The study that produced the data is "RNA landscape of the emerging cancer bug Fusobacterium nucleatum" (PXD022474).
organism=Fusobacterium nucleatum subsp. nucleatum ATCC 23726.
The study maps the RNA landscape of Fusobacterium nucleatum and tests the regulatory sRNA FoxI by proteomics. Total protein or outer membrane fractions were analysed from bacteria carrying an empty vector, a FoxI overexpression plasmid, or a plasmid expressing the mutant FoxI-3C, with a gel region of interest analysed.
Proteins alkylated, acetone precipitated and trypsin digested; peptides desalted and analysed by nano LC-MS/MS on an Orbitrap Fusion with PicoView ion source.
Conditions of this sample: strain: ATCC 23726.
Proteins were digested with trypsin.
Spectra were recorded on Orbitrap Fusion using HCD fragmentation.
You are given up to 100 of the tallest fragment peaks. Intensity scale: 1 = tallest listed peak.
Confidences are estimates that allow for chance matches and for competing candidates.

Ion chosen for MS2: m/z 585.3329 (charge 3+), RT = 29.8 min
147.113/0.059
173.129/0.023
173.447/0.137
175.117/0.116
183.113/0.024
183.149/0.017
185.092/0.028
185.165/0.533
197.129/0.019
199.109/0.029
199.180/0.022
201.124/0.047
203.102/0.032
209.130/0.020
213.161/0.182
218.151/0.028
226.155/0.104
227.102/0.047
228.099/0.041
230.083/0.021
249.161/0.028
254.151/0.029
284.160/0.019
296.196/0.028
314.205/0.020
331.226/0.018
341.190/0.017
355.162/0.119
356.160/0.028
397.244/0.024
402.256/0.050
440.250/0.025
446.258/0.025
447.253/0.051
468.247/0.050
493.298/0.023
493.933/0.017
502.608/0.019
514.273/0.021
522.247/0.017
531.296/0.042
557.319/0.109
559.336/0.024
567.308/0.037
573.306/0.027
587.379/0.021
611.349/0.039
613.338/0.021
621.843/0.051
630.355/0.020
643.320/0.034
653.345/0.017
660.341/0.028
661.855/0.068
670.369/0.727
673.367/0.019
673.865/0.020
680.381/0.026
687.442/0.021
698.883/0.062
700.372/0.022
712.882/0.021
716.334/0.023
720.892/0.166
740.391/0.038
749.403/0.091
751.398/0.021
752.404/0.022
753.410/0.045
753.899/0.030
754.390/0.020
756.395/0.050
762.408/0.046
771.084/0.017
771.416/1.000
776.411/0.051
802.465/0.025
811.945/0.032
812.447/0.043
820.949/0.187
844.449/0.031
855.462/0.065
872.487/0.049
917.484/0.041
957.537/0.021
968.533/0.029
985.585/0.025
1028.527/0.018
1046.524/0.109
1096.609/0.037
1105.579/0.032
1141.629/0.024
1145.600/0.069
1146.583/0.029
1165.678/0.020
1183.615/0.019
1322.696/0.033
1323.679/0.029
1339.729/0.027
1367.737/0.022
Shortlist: {"IVTTPEQIVLEEARR": 0.99}
Modifications: none
Chemical formula: C76H132N22O25
Theoretical neutral mass: 1752.9734 Da
Error: +2.0 ppm
Intensity explained: 69%
From protein: arsenite-transporting ATPase (arsA, D5REL5)
Position in protein: 211-225
Protein's organism: Fusobacterium nucleatum
Precursor neutral mass: 1752.977 Da
Annotated peaks: internal VT-CO = 173.13 | y1 = 175.12 | internal VT-H2O = 183.11 | internal TT-H2O = 185.09 | a2 = 185.17 | internal TP = 199.11 | internal VT = 201.12 | internal TT = 203.10 | b2 = 213.16 | internal PE = 227.10 | b3-H2O = 296.20 | b3 = 314.21 | y2 = 331.23 | internal PEQ = 355.16 | b4-H2O = 397.24 | y3 = 402.26 | internal PEQI = 468.25 | y8++ = 493.30 | y4-NH3 = 514.27 | y4 = 531.30 | y9++ = 557.32 | internal PEQIV = 567.31 | y10-NH3++ = 613.34 | y10++ = 621.84 | y5-NH3 = 643.32 | y5 = 660.34 | y11-NH3++ = 661.86 | y11++ = 670.37 | y12++ = 720.89 | b7-H2O = 751.40 | y6-NH3 = 756.40 | y13-H2O++ = 762.41 | y13++ = 771.42 | y14-H2O++ = 811.95 | y14-NH3++ = 812.45 | y14++ = 820.95 | y7-NH3 = 855.46 | y7 = 872.49 | y8-NH3 = 968.53 | y8 = 985.59 | y9-NH3 = 1096.61 | y11-NH3 = 1322.70 | y11 = 1339.73